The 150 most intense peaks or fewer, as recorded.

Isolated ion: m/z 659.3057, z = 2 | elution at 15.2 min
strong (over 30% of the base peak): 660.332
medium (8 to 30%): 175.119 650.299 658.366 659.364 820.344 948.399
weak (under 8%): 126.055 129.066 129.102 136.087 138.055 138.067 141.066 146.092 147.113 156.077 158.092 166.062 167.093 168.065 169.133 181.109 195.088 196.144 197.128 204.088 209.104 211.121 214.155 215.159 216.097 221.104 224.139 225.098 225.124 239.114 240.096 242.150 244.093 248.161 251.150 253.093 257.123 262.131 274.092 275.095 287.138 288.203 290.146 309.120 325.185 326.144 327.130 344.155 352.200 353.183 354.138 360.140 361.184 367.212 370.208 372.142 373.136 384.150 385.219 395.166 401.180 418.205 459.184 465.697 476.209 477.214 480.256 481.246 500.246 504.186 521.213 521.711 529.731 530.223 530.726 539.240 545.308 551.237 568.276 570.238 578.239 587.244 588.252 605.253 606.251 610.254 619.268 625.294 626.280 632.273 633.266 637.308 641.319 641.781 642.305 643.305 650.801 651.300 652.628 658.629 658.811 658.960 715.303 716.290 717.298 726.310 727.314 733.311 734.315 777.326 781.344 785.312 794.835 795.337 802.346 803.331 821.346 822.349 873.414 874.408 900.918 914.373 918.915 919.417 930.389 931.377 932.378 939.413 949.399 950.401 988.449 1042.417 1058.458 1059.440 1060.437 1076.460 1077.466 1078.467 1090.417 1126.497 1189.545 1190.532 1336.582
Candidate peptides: {"QLQQSQEDADR": "99%"}
Calculated monoisotopic mass: 1316.5957 Da; Intensity explained: 41%; Species: Dicentrarchus labrax; Neutral mass: 1316.597 Da
Matched peaks: p-H2O++ (650.30); y7 (820.34); y1 (175.12); y8 (948.40); p-H2O++ M+1 (650.80); y9 (1076.46); a2 (214.16); b3-NH3 (353.18); y8-NH3 (931.38); y5 (605.25); y7 M+1 (821.35); y9 M+1 (1077.47); y3 (361.18); y6 (733.31); b2 (242.15); y9-NH3 (1059.44); b2-H2O (224.14); y4 (476.21); y8 M+1 (949.40); y9-H2O++ (529.73); b3 (370.21); b2-NH3 (225.12); y9-NH3++ (530.22); p-H2O++ M+2 (651.30); y8-NH3 M+1 (932.38); int QQ (257.12); b3-H2O (352.20); y9-NH3 M+1 (1060.44); y8-H2O (930.39); y8-H2O++ (465.70); y9-H2O (1058.46); y6 M+1 (734.32); y6-NH3 (716.29); y2 (290.15); y5-H2O (587.24); int QS (216.10); y1-NH3 (158.09); y7 M+2 (822.35); y6-H2O (715.30); b8-H2O (939.41); y10 (1189.55); b4-NH3 (481.25); y4 M+1 (477.21); y3-NH3 (344.16); y9 M+2 (1078.47); a2 M+1 (215.16); y5 M+1 (606.25); b5-NH3 (568.28); y8 M+2 (950.40); int QED (373.14); y4-NH3 (459.18); b4-H2O (480.26); y9-NH3++ M+1 (530.73); y6-NH3 M+1 (717.30); y5-H2O M+1 (588.25)

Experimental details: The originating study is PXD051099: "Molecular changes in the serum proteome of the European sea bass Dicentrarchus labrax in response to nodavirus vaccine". Sample from Dicentrarchus labrax. Sample details: material: blood serum. Digestion of the proteins employed trypsin. Measurements were performed with Orbitrap Exploris 480 as the instrument.